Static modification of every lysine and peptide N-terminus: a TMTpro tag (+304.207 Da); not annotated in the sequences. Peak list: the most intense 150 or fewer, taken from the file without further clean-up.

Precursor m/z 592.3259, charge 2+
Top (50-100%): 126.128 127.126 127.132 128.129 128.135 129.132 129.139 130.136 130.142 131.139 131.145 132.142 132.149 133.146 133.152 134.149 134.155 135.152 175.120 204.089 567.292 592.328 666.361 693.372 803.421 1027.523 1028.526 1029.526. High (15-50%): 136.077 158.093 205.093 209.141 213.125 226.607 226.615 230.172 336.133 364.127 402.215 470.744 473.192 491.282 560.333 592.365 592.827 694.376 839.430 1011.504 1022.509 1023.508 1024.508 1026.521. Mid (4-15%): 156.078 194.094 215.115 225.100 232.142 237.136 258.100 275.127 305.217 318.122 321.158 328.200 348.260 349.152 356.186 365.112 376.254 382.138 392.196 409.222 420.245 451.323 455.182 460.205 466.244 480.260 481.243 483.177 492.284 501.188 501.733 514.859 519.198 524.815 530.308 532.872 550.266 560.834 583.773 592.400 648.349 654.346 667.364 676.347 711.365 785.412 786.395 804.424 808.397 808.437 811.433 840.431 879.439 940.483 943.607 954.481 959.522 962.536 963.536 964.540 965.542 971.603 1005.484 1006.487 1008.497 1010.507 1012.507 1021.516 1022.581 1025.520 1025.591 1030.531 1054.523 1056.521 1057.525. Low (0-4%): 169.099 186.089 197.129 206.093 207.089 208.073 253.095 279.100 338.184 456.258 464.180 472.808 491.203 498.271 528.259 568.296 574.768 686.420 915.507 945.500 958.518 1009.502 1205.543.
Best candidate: ADYGQLGR
Confidence in the match: confident
Alternatives: -
Modifications: only the fixed ones | Precursor error: +4.6 ppm | Bonds covered: 7 of 7 | Protein: Secretion-regulating guanine nucleotide exchange factor (Sergef, Q80YD6) | Organism: Mus musculus | Order not fixed by the main ion series: none
What each peak is:
126.128,reporter
127.126,reporter
127.132,reporter
128.129,reporter
128.135,reporter
129.132,reporter
129.139,reporter
130.136,reporter
130.142,reporter
131.139,reporter
131.145,reporter
132.142,reporter
132.149,reporter
133.146,reporter
133.152,reporter
134.149,reporter
134.155,reporter
135.152,reporter
136.077,immonium Y
158.093,y1-NH3
175.120,y1
215.115,y2-NH3
232.142,y2
305.217,tag ion
328.200,y3-NH3
348.260,a1
376.254,b1
456.258,y4-NH3
491.282,b2
492.284,b2 13C
530.308,y5
592.328,precursor++
592.827,precursor++ 13C
654.346,b3
676.347,y6-NH3
693.372,y6
694.376,y6 13C
711.365,b4
808.397,y7
811.433,a5
839.430,b5
840.431,b5 13C

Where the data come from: Organism: Mus musculus. Protein digestion was performed with trypsin. Spectra were acquired by HCD fragmentation; the instrument was Orbitrap Exploris 480.